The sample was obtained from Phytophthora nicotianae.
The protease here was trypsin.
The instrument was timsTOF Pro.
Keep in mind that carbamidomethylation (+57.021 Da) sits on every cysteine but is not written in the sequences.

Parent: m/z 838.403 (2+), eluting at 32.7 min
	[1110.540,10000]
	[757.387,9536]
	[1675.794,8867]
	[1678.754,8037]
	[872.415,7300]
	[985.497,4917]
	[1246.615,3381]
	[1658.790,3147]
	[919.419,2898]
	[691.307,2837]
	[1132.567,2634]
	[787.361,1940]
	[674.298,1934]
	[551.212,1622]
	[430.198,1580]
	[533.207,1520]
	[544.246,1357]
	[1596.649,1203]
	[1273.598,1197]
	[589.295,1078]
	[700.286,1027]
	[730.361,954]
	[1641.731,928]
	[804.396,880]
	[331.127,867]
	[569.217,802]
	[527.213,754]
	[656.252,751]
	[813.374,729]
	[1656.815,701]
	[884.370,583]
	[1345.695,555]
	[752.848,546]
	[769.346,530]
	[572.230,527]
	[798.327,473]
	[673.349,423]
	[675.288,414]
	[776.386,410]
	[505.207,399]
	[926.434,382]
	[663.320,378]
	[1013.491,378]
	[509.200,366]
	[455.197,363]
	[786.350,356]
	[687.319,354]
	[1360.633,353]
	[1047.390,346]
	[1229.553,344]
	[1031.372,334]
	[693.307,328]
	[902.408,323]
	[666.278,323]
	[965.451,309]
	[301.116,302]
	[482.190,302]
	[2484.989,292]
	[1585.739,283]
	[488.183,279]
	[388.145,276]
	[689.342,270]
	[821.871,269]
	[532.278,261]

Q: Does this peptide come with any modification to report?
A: No, nothing to report.

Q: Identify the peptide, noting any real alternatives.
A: TDNVNFLDPAGDLER (confidence 99%)

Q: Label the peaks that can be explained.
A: {"331.127": "b3", "430.198": "b4", "527.213": "b5-NH3", "532.278": "y4", "544.246": "b5", "589.295": "y5", "673.349": "y12^2", "691.307": "b6", "730.361": "y13^2", "757.387": "y7", "787.361": "b7-NH3", "804.396": "b7", "872.415": "y8", "902.408": "b8-NH3", "919.419": "b8", "985.497": "y9", "1132.567": "y10", "1246.615": "y11", "1345.695": "y12", "1675.794": "prec"}

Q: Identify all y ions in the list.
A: y4, y5, y7, y8, y9, y10, y11, y12 and y13.

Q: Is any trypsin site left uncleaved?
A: Missed sites: 0.

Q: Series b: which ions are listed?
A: b3, b4, b5, b6, b7 and b8.

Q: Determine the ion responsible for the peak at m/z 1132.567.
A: The ion y10 accounts for m/z 1132.567: the last 10 residues (FLDPAGDLER), charge 1+.